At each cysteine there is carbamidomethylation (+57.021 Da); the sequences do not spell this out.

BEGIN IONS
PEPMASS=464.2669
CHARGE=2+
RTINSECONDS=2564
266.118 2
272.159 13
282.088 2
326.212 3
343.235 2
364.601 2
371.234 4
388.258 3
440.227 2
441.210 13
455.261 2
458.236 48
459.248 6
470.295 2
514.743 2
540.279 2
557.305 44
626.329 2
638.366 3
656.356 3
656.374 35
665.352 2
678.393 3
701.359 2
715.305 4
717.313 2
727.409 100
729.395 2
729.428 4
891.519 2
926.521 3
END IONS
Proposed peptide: SIAVVPEGR
Confidence: near certain, 99%
Not ruled out: none found
Elemental formula: C40H70N12O13 | Error: +0.8 ppm | Backbone bonds with an ion: 4 of 8 | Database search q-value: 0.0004 | Residues whose order the peaks leave open: S1-I2, P6-R9
Annotation:
b(3) 272.16
a(4) 343.24
b(4) 371.23
y(4)-H2O 440.23
y(4)-NH3 441.21
prec-H2O(2+) 455.26
y(4) 458.24
b(5) 470.30
y(5)-NH3 540.28
y(5) 557.31
y(6)-H2O 638.37
y(6) 656.37
b(7)-H2O 678.39
y(7) 727.41

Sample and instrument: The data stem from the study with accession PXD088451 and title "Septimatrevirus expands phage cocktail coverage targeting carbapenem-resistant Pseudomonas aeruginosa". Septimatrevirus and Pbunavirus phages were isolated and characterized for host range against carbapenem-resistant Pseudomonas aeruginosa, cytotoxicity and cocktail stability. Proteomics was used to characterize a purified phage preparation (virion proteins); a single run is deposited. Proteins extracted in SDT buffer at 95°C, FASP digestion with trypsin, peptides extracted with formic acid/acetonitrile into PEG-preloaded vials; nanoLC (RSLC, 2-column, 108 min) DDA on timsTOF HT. Protease: trypsin. Source instrument: timsTOF HT.